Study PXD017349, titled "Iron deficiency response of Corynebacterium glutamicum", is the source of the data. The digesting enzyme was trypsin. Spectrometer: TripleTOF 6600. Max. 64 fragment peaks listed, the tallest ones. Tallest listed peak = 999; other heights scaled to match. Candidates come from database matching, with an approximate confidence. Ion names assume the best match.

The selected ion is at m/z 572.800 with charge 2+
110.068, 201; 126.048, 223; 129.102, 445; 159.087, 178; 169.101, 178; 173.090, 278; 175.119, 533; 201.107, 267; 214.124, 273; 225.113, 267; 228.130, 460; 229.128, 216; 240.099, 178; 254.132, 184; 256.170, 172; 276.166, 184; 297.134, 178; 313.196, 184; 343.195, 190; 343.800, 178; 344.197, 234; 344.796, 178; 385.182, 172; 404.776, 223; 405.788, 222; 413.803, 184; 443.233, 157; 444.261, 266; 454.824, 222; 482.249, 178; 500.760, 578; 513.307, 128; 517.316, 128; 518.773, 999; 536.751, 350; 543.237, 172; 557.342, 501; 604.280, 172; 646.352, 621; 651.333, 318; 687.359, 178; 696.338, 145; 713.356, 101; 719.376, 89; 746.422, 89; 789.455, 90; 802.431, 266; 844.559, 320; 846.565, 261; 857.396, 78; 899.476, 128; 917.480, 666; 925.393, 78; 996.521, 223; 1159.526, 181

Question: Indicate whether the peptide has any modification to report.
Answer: No, none to report.

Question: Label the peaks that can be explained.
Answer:
- y8, 917.480
- y5, 646.352
- y1, 175.119
- y7, 802.431
- y2, 276.166
- y4, 517.316

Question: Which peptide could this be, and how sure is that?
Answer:
- GGIDGVEQLTR (near certain, 99%)

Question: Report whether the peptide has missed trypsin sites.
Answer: It has none.

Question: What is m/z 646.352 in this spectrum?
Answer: m/z 646.352 represents y5, namely the last 5 residues (EQLTR), charge 1+.

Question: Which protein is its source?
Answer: Endonuclease NucS (nucS, Q8NR49), residues 163 to 173.

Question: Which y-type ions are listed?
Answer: y1, y2, y4, y5, y7 and y8.